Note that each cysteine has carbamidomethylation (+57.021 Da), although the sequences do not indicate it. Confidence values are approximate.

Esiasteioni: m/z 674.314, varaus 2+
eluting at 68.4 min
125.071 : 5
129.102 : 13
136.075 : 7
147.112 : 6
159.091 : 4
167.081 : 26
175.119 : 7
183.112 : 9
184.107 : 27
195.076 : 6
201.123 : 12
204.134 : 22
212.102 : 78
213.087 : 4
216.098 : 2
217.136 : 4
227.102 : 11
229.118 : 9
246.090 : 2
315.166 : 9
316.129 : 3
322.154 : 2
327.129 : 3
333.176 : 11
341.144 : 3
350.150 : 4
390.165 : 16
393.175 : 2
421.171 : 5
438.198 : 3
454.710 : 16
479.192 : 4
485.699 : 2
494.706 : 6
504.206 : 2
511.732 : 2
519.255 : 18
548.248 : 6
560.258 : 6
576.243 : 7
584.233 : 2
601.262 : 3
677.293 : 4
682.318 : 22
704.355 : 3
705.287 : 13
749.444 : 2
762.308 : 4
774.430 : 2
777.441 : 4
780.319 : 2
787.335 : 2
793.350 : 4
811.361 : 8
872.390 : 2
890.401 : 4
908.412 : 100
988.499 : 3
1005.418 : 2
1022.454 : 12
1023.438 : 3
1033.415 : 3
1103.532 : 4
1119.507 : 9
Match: LDPNPEYWEGK 99%
Chemical formula: C62H86N14O20
Calculated mass: 1346.6143 Da
Cleavages seen: 9 of 10
Measured neutral mass: 1346.613 Da
Order not fixed by the main ion series: L1-D2
Identified fragments: 147.11 y1 +K, 204.13 y2 +G, 333.18 y3 +E, 519.26 y4 +W, 682.32 y5 +Y, 811.36 y6 +E, 908.41 y7 +P, 454.71 y7++, 1022.45 y8 +N, 511.73 y8++, 1119.51 y9 +P, 560.26 y9++, 229.12 b2 +LD, 129.10 y1-H2O, 315.17 y3-H2O, 793.35 y6-H2O, 890.40 y7-H2O, 201.12 a2, 184.11 PN-CO internal, 212.10 PN internal, 213.09 DP internal, 227.10 PE internal, 316.13 WE internal, 322.15 YW-CO internal, 327.13 DPN internal, 341.14 NPE internal, 350.15 YW internal, 390.17 PEY internal, 438.20 PNPE internal, 479.19 EYW internal, 504.21 NPEY internal, 576.24 PEYW internal, 601.26 PNPEY internal, 705.29 PEYWE internal, 762.31 PEYWEG internal, 787.34 PNPEYW internal, 136.08 imm. Y, 159.09 imm. W

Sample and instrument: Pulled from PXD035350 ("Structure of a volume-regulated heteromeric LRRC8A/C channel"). The study covers Homo sapiens and Mus musculus. Digestion of the proteins employed trypsin. Instrument: Orbitrap Exploris 480.